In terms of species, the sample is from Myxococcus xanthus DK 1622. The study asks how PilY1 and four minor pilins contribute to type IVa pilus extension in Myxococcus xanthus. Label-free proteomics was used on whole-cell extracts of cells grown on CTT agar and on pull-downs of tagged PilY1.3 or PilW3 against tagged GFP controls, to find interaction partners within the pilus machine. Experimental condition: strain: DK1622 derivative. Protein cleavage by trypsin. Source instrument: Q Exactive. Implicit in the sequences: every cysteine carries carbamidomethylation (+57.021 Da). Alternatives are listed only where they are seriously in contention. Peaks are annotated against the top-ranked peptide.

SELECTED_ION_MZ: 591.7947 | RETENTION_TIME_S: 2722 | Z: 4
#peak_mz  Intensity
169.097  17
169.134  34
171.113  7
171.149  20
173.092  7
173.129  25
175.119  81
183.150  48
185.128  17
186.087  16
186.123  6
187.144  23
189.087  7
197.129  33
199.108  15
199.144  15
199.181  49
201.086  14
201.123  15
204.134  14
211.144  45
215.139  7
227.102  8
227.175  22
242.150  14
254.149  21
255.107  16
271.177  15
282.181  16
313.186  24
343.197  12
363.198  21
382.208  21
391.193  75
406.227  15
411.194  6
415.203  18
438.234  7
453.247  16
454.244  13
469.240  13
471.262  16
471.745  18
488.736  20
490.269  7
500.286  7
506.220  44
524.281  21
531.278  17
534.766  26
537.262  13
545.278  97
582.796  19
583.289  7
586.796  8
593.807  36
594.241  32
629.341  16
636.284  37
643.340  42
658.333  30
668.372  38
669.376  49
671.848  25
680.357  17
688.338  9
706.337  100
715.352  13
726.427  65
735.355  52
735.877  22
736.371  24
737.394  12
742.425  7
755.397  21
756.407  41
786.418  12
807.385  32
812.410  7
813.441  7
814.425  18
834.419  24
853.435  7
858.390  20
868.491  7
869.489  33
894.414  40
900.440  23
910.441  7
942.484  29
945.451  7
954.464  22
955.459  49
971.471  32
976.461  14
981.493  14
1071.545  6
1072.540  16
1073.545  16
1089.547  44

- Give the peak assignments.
  706.337 y6 | 545.278 b9^2+ | 175.119 y1 | 391.193 y3 | 183.150 a2 | 211.144 b2 | 1089.547 b9 | 506.220 y4 | 643.340 b11^2+ | 894.414 y8 | 593.807 b10^2+ | 807.385 y7 | 942.484 b8 | 671.848 b12^2+ | 735.877 b13^2+ | 382.208 int. PVGQ | 254.149 int. PVG | 471.745 b8^2+ | 814.425 b7 | 715.352 b6 | 469.240 int. PVGQS | 1071.545 b9-H2O

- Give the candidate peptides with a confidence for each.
  LPTEHHVQFPVGQSTLSDSER
Conf.: firm, 99%